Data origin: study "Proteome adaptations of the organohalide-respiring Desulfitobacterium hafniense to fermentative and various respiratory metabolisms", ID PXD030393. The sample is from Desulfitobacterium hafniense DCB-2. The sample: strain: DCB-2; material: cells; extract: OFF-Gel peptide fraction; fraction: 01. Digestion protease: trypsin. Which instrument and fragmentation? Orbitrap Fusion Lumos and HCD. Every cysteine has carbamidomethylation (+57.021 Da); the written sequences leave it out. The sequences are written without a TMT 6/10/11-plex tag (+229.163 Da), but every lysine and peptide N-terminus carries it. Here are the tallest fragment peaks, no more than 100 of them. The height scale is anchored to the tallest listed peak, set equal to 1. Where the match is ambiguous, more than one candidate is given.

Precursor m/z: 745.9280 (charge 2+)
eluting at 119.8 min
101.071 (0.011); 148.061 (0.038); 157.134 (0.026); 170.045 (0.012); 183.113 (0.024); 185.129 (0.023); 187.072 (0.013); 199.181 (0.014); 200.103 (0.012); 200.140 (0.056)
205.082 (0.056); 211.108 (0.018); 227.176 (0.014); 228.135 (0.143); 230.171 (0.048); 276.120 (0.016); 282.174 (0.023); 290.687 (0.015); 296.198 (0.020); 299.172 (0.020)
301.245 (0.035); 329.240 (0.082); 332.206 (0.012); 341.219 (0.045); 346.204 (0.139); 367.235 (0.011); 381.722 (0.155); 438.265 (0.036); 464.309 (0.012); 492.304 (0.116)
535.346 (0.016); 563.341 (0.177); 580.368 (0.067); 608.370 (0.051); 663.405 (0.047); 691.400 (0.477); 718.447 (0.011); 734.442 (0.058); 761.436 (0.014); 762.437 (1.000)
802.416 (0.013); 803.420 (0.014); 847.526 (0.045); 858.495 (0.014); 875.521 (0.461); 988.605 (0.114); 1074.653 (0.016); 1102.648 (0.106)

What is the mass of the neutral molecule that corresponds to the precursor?
Result 1489.841 Da; calc: (m/z − 1.00728) × 2.

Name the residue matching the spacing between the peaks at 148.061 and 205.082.
The gap amounts to 57.021; the matching residue is glycine (G) at residue mass 57.021.

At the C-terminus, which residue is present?
Glutamate [E].

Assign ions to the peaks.
y1 = 148.061, y2 = 205.082, y3 = 276.120, b1 = 329.240, b2 = 492.304, b3 = 563.341, b4 = 691.400, b5 = 762.437, b6 = 875.521, b7 = 988.605, b8 = 1102.648, y2-H2O = 187.072, b6-NH3 = 858.495, a1 = 301.245, a2 = 464.309, a3 = 535.346, a4 = 663.405, a5 = 734.442, a6 = 847.526, a8 = 1074.653, AI-CO internal = 157.134, AI internal = 185.129, IL-CO internal = 199.181, AQ internal = 200.103, LN-CO internal = 200.140, IL internal = 227.176, LN internal = 228.135, NLA internal = 299.172, ILN internal = 341.219, immonium Q = 101.071, tag ion = 230.171

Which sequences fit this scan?
VYAQAILNLAGE
Estimated confidence: confident